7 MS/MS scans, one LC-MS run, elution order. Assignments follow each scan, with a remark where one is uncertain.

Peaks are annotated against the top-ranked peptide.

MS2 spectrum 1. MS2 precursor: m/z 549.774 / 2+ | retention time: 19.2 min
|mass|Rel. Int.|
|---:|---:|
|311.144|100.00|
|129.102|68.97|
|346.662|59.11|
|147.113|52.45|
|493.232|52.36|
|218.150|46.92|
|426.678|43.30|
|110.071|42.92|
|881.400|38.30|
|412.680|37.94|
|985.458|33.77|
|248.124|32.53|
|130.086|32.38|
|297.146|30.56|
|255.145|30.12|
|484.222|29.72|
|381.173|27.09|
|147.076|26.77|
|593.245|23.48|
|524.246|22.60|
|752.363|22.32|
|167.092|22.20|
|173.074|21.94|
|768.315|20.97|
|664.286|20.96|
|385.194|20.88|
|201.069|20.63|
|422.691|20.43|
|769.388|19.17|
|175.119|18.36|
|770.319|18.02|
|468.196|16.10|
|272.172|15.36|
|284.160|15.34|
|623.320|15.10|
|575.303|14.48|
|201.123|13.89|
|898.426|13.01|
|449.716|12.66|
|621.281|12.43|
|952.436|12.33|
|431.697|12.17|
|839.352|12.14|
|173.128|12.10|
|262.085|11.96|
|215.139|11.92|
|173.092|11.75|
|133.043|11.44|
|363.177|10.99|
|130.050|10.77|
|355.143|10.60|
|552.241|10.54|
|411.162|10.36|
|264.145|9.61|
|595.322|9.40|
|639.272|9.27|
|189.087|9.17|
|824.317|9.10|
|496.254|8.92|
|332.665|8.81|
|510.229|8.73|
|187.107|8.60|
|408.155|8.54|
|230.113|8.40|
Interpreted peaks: 147.11 y1 +K | 218.15 y2 +A | 575.30 y5 +VEE | 769.39 y6 +H[+57.0215] | 385.19 y6++ | 898.43 y7 +E | 449.72 y7++ | 985.46 y8 +S | 493.23 y8++ | 201.12 b2 +IS | 524.25 b4 +EH[+57.0215] | 623.32 b5 +V | 752.36 b6 +E | 881.40 b7 +E | 952.44 b8 +A | 129.10 y1-H2O | 130.09 y1-NH3 | 484.22 y8-H2O++ | 173.13 a2 | 496.25 a4 | 595.32 a5 | 411.16 internal SEH[+57.0215] | 510.23 internal SEH[+57.0215]V | 552.24 internal EH[+57.0215]VE | 110.07 immonium H
Best match: ISEH[+57.0215]VEEAK
Est. probability: 0.75
Runners-up: something unlisted, probability 0.25

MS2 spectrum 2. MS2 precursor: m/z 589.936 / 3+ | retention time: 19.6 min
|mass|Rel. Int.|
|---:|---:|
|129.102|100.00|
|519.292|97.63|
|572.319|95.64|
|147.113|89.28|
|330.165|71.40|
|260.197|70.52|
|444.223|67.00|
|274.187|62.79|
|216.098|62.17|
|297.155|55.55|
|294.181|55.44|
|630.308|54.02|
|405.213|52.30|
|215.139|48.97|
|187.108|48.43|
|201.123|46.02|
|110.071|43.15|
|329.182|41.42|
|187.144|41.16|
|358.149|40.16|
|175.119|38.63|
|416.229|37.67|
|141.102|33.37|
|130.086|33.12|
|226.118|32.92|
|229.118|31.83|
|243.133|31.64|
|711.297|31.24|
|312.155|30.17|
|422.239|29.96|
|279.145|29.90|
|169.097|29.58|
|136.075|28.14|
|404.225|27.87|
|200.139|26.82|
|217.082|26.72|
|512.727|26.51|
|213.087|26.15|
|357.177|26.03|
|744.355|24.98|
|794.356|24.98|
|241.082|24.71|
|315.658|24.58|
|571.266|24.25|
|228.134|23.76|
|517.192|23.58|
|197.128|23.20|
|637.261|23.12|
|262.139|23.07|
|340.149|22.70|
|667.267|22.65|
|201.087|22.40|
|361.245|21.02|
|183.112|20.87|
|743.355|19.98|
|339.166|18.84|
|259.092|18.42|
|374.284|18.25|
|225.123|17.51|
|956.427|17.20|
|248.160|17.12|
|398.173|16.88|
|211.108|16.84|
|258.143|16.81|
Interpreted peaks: 147.11 y1 +K | 262.14 y2 +D | 630.31 y6 | 315.66 y6++ | 744.36 y7 +N | 956.43 y9 +PD | 358.15 b2 +[+57.0215]-YH | 512.73 b8++ | 129.10 y1-H2O | 130.09 y1-NH3 | 794.36 b6-H2O | 398.17 b6-NH3++ | 110.07 immonium H | 136.08 immonium Y
Best match: [+57.0215]-YHPDKNPDNPEAADK
Est. probability: 0.30
Runners-up: YH[+57.0215]PDKNPDNPEAADK, probability 0.10; something unlisted, probability 0.60

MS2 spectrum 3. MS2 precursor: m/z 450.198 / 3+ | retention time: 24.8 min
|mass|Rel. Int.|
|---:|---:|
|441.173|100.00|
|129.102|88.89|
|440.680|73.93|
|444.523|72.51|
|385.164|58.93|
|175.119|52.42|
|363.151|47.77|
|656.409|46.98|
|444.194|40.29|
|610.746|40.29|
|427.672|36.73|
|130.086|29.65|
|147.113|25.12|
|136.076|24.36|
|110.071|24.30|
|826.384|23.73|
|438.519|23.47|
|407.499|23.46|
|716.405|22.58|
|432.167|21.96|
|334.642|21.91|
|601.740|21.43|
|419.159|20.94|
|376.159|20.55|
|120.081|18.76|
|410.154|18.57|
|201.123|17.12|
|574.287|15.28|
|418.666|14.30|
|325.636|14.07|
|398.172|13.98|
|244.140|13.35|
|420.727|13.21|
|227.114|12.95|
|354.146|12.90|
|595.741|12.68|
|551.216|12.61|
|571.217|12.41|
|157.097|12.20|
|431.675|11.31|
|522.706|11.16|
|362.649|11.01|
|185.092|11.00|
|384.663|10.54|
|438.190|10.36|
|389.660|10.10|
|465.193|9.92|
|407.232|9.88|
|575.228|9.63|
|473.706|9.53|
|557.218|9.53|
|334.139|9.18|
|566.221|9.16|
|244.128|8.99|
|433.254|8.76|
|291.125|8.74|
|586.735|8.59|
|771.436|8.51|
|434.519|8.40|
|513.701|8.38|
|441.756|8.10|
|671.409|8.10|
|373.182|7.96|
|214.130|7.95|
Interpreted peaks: 147.11 y1 +K | 244.14 b2 +SR | 373.18 b3 +E | 522.71 b8++ | 566.22 b9++ +S | 601.74 b10++ +A | 129.10 y1-H2O | 130.09 y1-NH3 | 201.12 y2-NH3 | 334.14 y6-H2O++ | 398.17 y7-H2O++ | 227.11 b2-NH3 | 513.70 b8-H2O++ | 557.22 b9-H2O++ | 444.19 precursor-H2O+++ | 444.52 precursor-NH3+++ | 136.08 immonium Y
Best match: SREYQLNDSAK, carrying a calcium ion in place of two protons (+37.947 Da) at an undetermined site
Est. probability: 0.90
Runners-up: none found

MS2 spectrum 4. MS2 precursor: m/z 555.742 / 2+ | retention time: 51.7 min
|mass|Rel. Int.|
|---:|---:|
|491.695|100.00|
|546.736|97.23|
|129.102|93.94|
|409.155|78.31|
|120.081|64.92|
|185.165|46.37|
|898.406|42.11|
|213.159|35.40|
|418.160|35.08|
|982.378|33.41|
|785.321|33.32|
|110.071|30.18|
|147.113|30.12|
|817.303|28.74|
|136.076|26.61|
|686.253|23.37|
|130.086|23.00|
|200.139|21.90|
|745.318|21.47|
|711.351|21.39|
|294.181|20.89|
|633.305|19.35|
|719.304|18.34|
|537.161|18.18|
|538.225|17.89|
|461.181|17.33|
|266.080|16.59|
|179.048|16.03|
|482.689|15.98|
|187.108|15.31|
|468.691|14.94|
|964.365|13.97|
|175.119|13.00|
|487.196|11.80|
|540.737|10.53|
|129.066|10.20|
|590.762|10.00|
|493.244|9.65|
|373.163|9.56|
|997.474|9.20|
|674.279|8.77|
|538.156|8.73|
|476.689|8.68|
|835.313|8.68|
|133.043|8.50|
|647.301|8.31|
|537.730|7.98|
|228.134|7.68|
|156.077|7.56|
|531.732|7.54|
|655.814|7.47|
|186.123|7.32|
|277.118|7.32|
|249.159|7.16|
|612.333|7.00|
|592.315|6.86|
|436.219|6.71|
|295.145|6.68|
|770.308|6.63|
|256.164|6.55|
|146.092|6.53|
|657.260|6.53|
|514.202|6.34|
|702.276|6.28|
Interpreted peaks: 147.11 y1 +K | 294.18 y2 +F | 436.22 b4 | 702.28 b6 +D[+37.9469]L | 817.30 b7 +D | 409.16 b7++ | 964.37 b8 +F | 482.69 b8++ | 129.10 y1-H2O | 130.09 y1-NH3 | 657.26 y5-H2O | 674.28 a6 | 546.74 precursor-H2O++ | 120.08 immonium F | 136.08 immonium Y
Best match: SGKYDLDFK and a calcium ion in place of two protons (+37.947 Da), position not fixed by the fragments
Est. probability: 0.90
Runners-up: none found

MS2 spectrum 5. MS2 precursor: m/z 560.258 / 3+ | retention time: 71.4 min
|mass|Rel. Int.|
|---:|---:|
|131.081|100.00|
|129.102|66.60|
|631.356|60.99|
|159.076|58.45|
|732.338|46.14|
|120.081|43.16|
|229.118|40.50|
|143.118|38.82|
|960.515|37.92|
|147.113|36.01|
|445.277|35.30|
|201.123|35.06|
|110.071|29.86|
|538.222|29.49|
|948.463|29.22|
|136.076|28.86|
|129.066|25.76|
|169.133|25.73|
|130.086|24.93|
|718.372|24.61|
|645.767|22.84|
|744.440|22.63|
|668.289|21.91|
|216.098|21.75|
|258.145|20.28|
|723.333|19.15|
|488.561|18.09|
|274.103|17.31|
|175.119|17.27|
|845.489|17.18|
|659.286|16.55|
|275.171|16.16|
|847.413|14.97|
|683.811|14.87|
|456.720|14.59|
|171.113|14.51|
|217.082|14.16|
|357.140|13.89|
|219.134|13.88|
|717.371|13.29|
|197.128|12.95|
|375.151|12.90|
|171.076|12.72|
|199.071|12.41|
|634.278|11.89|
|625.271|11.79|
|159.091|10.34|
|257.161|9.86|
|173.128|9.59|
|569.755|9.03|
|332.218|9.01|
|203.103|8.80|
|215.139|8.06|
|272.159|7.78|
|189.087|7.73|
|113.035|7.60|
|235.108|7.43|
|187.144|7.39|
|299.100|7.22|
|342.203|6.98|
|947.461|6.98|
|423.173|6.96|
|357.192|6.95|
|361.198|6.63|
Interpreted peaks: 147.11 y1 +K | 569.76 y11++ | 634.28 y12++ +E | 683.81 y13++ +V | 732.34 y14++ +P | 488.56 y14+++ | 216.10 b2 +TN | 129.10 y1-H2O | 130.09 y1-NH3 | 258.15 y2-H2O | 625.27 y12-H2O++ | 723.33 y14-H2O++ | 199.07 b2-NH3
Best match: TNPVEGLSGNPADLEK with a calcium ion in place of two protons (+37.947 Da) (unlocalised)
Est. probability: 0.40
Runners-up: something unlisted, probability 0.60

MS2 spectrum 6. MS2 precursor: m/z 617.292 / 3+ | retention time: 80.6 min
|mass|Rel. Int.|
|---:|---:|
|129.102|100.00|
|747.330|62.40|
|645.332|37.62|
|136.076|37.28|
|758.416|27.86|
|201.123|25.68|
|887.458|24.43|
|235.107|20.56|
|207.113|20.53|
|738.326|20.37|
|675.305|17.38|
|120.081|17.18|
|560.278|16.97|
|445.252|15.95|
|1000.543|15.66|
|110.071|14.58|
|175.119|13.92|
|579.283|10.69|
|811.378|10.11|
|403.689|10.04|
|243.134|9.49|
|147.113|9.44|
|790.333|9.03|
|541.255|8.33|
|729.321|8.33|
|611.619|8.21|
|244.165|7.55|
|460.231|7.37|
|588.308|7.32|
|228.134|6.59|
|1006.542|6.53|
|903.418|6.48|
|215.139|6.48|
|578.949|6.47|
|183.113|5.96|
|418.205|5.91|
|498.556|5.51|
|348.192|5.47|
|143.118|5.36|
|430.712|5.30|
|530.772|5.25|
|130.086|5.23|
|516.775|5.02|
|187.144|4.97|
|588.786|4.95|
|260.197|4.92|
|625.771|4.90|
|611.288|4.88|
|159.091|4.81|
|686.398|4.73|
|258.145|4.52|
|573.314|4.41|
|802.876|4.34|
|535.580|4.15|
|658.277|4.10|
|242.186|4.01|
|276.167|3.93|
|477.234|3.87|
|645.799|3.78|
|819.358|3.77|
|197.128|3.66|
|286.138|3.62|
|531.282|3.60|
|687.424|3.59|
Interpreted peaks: 175.12 y1 +R | 445.25 y4 +GNV | 560.28 y5 +D | 675.31 y6 +D | 790.33 y7 +D | 903.42 y8 +L | 747.33 y13++ | 498.56 y13+++ | 811.38 y14++ +K | 541.26 y14+++ | 578.95 y15+++ +L | 530.77 b9++ | 645.80 b11++ +DD | 658.28 y6-NH3 | 738.33 y13-H2O++ | 579.28 b10-H2O++ | 201.12 a2 | 611.29 precursor-H2O+++ | 611.62 precursor-NH3+++
Best match: DLKPENVLLDDDGNVR plus a calcium ion in place of two protons (+37.947 Da), site not determined
Est. probability: 0.90
Runners-up: none found

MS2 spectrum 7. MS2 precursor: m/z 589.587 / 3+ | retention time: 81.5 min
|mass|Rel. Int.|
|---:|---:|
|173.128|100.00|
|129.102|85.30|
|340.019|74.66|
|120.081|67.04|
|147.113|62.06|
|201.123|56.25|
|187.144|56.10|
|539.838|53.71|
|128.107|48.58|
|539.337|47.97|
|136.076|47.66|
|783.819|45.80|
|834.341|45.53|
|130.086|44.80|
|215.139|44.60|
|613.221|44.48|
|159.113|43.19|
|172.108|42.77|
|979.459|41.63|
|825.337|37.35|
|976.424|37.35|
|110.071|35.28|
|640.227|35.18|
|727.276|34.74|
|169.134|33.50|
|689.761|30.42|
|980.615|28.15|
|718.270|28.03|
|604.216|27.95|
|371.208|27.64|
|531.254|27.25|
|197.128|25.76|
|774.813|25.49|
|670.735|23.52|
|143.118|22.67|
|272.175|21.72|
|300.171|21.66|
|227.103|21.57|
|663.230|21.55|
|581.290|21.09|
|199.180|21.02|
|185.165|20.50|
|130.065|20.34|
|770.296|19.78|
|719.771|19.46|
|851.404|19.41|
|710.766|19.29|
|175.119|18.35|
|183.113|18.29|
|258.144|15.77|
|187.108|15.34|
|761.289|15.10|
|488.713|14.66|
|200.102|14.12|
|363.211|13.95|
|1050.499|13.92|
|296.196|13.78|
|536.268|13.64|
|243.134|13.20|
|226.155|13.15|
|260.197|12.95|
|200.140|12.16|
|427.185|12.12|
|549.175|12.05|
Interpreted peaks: 147.11 y1 +K | 613.22 y10++ | 670.74 y11++ +D | 727.28 y12++ +L | 783.82 y13++ +L | 834.34 y14++ +T | 201.12 b2 +VT | 129.10 y1-H2O | 130.09 y1-NH3 | 258.14 y2-H2O | 604.22 y10-H2O++ | 718.27 y12-H2O++ | 774.81 y13-H2O++ | 825.34 y14-H2O++ | 183.11 b2-H2O | 296.20 b3-H2O | 173.13 a2 | 136.08 immonium Y
Best match: VTLLDGSEYSC[+57.0215]DLEK + a calcium ion in place of two protons (+37.947 Da) (site open)
Est. probability: 0.40
Runners-up: something unlisted, probability 0.60

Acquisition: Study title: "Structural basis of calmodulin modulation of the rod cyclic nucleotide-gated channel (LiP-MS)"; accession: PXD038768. The specimen is from Bos taurus. Rod outer segments in LiP buffer, calmodulin titration, 5 min proteinase K or water, boiled, deoxycholate, TCEP/iodoacetamide, trypsin/Lys-C, C18 cleanup; Easy-nLC 1200 C18 120 min gradient, Orbitrap Exploris 480, 41-window DIA; pooled DDA for library. The peptides come from proteins digested with trypsin. Measured on Orbitrap Exploris 480 (HCD).